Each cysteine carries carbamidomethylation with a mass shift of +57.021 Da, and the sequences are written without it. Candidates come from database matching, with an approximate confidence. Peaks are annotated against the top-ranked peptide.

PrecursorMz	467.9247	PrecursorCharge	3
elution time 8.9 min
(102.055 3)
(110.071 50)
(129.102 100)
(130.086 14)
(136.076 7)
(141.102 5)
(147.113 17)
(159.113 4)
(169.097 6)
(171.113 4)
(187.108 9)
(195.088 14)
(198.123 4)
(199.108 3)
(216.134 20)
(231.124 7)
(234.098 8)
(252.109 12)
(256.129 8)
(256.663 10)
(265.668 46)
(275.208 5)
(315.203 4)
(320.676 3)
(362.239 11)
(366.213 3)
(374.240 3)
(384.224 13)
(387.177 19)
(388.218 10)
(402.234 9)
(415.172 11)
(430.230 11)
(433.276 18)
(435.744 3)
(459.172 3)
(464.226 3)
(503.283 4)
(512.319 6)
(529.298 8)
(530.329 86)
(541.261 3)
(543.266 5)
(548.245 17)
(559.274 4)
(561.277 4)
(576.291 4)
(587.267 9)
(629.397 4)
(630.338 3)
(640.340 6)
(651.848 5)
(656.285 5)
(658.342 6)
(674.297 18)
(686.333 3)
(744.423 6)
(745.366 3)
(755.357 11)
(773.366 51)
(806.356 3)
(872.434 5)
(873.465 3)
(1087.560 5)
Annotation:
y1-H2O: 129.102
y5: 530.329
b7: 773.366
y5++: 265.668
SK internal: 216.134
y4: 433.276
y1: 147.113
y1-NH3: 130.086
PASK internal: 384.224
b7-H2O: 755.357
b4: 430.230
y3: 362.239
y5-H2O++: 256.663
b2: 187.108
a4: 402.234
PAS internal: 256.129
b5: 529.298
y7: 744.423
b6: 658.342
b2-H2O: 169.097
y5-H2O: 512.319
y12++: 651.848
y2: 275.208
b8: 872.434
y10: 1087.560
SK-H2O internal: 198.123
y6: 629.397
b3: 315.203
a2: 159.113
y8: 873.465
immonium E: 102.055
DVED internal: 459.172
Candidate peptides:
- VSKDVEDVPASKK	0.99
Modified residues: none; Elemental formula: C60H104N16O22; Precursor error: +0.8 ppm; Share of listed intensity explained: 66%; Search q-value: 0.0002; Source protein: Triadin (TRDN, Q13061); Protein positions: 657-669; Species: Homo sapiens; Residues whose order the peaks leave open: none

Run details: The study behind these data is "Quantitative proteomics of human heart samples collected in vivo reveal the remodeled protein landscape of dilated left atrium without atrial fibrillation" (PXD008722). The biological source of the sample is Homo sapiens. Conditions of this sample: material: right atrium biopsy; clinical group: mitral valve regurgitation; fraction: 9. Protein digestion was performed with trypsin. The instrument was Q Exactive, and the fragmentation method was HCD.